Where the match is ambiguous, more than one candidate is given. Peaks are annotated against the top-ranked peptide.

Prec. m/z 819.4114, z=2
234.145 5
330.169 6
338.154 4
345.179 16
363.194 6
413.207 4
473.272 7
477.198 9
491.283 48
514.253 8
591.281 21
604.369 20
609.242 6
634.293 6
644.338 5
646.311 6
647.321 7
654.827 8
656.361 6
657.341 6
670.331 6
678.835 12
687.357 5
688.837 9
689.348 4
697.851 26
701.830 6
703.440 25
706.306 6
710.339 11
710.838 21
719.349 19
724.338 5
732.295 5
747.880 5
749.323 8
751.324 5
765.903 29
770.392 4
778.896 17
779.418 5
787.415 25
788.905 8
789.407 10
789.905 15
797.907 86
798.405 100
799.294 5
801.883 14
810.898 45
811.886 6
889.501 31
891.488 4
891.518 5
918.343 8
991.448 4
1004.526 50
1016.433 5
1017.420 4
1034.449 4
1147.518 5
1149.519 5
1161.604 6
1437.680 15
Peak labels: 234.145 -> y2, 330.169 -> b3, 345.179 -> y3-H2O, 363.194 -> y3, 473.272 -> y4-H2O, 477.198 -> b4, 491.283 -> y4, 604.369 -> y5, 634.293 -> b5, 646.311 -> y11-NH3 2+, 654.827 -> y11 2+, 703.440 -> y6, 710.339 -> y12-H2O 2+, 710.838 -> y12-NH3 2+, 719.349 -> y12 2+, 732.295 -> b6-NH3, 749.323 -> b6, 810.898 -> prec-NH3 2+, 889.501 -> y8, 918.343 -> b8-NH3, 1004.526 -> y9, 1016.433 -> b9-H2O, 1017.420 -> b9-NH3, 1034.449 -> b9, 1147.518 -> b10, 1161.604 -> y10, 1437.680 -> y12
What it could be:
#1 TVEM(ox)R(cit)DGEVIKESK: 0.90
Intensity explained: 45%
Backbone bonds with an ion: 10 of 13
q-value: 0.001
Protein: Glial fibrillary acidic protein (GFAP, P14136)
Stretches of unproven order: T1-V2, G7-E8, S13-K14

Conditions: Sampled organism(s): Homo sapiens. Sample conditions: material: cerebral cortex; clinical group: Alzheimer disease; extract: sarkosyl-insoluble fraction. Peptides were produced with trypsin as the protease. Recorded on timsTOF Pro.